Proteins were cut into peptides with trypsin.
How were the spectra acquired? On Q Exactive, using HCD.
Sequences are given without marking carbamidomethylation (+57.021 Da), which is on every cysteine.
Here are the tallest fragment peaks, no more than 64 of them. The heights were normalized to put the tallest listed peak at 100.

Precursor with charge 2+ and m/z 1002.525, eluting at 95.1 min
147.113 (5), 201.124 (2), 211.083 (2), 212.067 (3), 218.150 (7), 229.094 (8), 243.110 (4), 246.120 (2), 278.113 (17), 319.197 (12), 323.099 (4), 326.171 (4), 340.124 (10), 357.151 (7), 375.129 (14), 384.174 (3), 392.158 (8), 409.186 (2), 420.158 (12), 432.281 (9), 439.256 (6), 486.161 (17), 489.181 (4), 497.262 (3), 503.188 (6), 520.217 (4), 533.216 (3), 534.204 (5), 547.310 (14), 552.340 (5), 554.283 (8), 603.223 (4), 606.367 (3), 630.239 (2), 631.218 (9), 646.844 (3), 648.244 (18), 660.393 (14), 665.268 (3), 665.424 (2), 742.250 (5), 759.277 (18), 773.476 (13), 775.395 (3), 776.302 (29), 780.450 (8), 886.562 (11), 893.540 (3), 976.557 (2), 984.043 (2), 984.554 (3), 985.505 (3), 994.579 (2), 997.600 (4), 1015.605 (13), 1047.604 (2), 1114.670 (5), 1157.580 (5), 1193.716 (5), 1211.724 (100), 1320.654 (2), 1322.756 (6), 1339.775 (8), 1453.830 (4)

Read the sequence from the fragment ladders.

The precursor is at m/z 1002.525, its charge is 2+, and its neutral mass is 2003.035 Da.

y series | from C-terminus | start H2O + H+ (19.018):
y1 147.113: +128.095 = K
y2 218.150: +71.037 = A
y3 319.197: +101.047 = T
y4 432.281: +113.084 = L/I
y5 547.310: +115.029 = D
y6 660.393: +113.083 = L/I
y7 773.476: +113.083 = L/I
y8 886.562: +113.086 = L/I
y9 1015.605: +129.043 = E
y10 1114.670: +99.065 = V
y11 1211.724: +97.054 = P
y12 1339.775: +128.051 = Q
y13 1453.830: +114.055 = N
MH+ minus the last y ion: 550.21 = a gap, left open

Partial sequence: [550.21 Da]NQPVELLLDLTAK. Read L as L or I.

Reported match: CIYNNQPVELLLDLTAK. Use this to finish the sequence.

- C(cam)IYN: calculated 550.221, observed 550.21
Peptide mass: 2003.040 Da (calculated).

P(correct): 0.99
What each peak is:
m/z 1211.724: y11
m/z 776.302: b6-NH3
m/z 648.244: b5-NH3
m/z 278.113: internal YN
m/z 660.393: y6
m/z 547.310: y5
m/z 773.476: y7
m/z 1015.605: y9
m/z 319.197: y3
m/z 886.562: y8
m/z 432.281: y4
m/z 229.094: internal NN
m/z 392.158: internal YNN
m/z 1339.775: y12
m/z 357.151: internal NNQ
m/z 218.150: y2
m/z 1322.756: y12-NH3
m/z 439.256: internal PVEL
m/z 1193.716: y11-H2O
m/z 1114.670: y10
m/z 147.113: y1
m/z 534.204: b4-NH3
m/z 552.340: internal PVELL
m/z 520.217: internal YNNQ
m/z 1453.830: y13
m/z 243.110: internal NQ
m/z 997.600: y9-H2O
m/z 326.171: internal PVE
m/z 665.268: b5
m/z 606.367: y11^2+
m/z 533.216: b4-H2O
m/z 665.424: internal PVELLL
m/z 201.124: y2-NH3
m/z 409.186: a3